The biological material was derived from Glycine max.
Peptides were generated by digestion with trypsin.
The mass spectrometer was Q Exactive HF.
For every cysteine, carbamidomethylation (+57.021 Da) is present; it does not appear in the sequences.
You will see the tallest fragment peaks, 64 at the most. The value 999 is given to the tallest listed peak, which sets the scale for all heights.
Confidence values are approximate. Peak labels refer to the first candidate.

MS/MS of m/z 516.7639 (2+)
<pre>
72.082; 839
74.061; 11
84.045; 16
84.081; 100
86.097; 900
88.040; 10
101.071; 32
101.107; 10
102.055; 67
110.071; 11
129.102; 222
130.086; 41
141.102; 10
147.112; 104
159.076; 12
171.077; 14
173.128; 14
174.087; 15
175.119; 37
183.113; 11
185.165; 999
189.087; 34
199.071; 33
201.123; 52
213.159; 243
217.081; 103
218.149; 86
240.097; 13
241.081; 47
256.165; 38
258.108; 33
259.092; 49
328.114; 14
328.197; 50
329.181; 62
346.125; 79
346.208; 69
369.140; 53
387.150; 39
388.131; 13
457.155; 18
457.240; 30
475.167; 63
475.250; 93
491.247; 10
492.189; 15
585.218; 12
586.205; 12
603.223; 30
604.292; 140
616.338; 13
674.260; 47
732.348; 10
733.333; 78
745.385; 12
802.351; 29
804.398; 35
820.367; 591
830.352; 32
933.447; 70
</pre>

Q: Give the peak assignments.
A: y1 +K = 147.112 | y2 +A = 218.149 | y3 +Q = 346.208 | y4 +E = 475.250 | y5 +E = 604.292 | y6 +E = 733.333 | y7 +S = 820.367 | y8 +L = 933.447 | b2 +VL = 213.159 | y1-H2O = 129.102 | y1-NH3 = 130.086 | y2-NH3 = 201.123 | y3-H2O = 328.197 | y3-NH3 = 329.181 | y4-H2O = 457.240 | y7-H2O = 802.351 | a2 = 185.165 | SE-CO internal = 189.087 | SE-H2O internal = 199.071 | SE internal = 217.081 | EQ-H2O internal = 240.097 | EE-H2O internal = 241.081 | EQ internal = 258.108 | EE internal = 259.092 | SEE-H2O internal = 328.114 | SEE internal = 346.125 | EEQ-H2O internal = 369.140 | EEQ internal = 387.150 | EEE internal = 388.131 | SEEE internal = 475.167 | imm V = 72.082 | imm E-H2O = 84.045 | imm K-NH3 = 84.081 | imm L/I = 86.097 | imm Q = 101.071 | imm K = 101.107 | imm E = 102.055

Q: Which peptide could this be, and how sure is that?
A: VLSEEEQAK
How sure: very high, 99%

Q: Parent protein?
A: ATPase inhibitor (LOC100777927, C6TBX7), residues 34 to 42.

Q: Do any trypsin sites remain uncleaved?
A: No missed sites.